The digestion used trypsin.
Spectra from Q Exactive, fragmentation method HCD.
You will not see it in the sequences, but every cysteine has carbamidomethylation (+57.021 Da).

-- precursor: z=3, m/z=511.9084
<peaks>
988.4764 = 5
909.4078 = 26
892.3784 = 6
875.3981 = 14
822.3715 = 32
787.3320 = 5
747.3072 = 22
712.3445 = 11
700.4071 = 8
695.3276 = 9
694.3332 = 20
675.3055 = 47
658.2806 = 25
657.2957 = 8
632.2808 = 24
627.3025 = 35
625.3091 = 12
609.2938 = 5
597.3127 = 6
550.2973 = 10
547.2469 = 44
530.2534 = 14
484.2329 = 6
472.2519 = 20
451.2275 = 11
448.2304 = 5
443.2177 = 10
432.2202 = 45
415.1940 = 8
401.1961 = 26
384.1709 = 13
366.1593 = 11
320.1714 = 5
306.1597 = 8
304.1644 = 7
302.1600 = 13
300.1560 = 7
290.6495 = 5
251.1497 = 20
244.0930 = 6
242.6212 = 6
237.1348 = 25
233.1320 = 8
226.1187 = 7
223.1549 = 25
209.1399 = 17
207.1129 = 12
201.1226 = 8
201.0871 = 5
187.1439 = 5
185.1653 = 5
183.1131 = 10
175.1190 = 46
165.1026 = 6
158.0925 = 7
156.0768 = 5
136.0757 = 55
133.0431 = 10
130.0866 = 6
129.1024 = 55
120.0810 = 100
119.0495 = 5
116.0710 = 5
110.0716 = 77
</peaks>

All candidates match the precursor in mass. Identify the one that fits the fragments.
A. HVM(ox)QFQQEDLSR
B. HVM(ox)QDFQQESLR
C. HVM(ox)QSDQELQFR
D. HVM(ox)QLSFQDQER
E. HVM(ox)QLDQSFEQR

D, peptide HVM(ox)QLSFQDQER. Matched fragment ions of the b and y series: 3 for A, 3 for B, 3 for C, 11 for D and 6 for E.

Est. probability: 99%
Peak identities:
ion	m/z
y1	175.1190
y2	304.1644
y3	432.2202
y4	547.2469
y5	675.3055
y6	822.3715
y7	909.4078
b2	237.1348
b3	384.1709
b5	625.3091
b6	712.3445
y1-NH3	158.0925
y3-NH3	415.1940
y5-H2O	657.2957
y5-NH3	658.2806
y7-NH3	892.3784
b3-CH4SO	320.1714
b3-H2O	366.1593
b4-CH4SO	448.2304
b6-H2O	694.3332
a2	209.1399
int(LS-H2O)	183.1131
int(LS)	201.1226
int(QD)	244.0930
immonium H	110.0716
immonium F	120.0810